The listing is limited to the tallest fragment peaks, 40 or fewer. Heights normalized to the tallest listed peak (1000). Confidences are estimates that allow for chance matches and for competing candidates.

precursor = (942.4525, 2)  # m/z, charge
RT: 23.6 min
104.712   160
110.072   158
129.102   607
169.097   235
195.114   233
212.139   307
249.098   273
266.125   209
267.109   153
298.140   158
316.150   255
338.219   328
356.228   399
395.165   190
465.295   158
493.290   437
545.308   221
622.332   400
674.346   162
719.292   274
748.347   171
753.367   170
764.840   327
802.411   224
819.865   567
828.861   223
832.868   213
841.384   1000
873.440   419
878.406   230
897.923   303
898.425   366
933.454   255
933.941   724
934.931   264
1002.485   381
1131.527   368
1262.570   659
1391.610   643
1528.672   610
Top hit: KVQHEMEEAQERADIA
Confidence: high
Close rivals: none close
PTMs: none; Monoisotopic mass: 1882.8843 Da; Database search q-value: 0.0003
Annotated peaks: 545.308 = y5; 674.346 = y6; 802.411 = y7; 873.440 = y8; 1002.485 = y9; 1131.527 = y10; 1262.570 = y11; 1391.610 = y12; 1528.672 = y13; 764.840 = y13^2; 828.861 = y14^2; 878.406 = y15^2; 356.228 = b3; 493.290 = b4; 622.332 = b5; 753.367 = b6; 748.347 = b12^2; 841.384 = b14^2; 897.923 = b15^2; 819.865 = y14-H2O^2; 338.219 = b3-H2O; 832.868 = b14-NH3^2; 465.295 = a4; 933.454 = precursor-H2O^2; 933.941 = precursor-NH3^2; 249.098 = internal-HE-H2O; 266.125 = internal-QH; 267.109 = internal-HE; 395.165 = internal-QHE; 110.072 = imm. H; 898.425 = b15^2 iso1

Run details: Sample origin: Siniperca chuatsi. Sample details: material: fermented fish (Chouguiyu); treatment: spontaneous fermentation; time: 8 days fermentation; extract: peptide extract (0.01 M HCl, ethanol deproteinised). Protease: none. For these measurements the instrument was Q Exactive HF and fragmentation was done by HCD.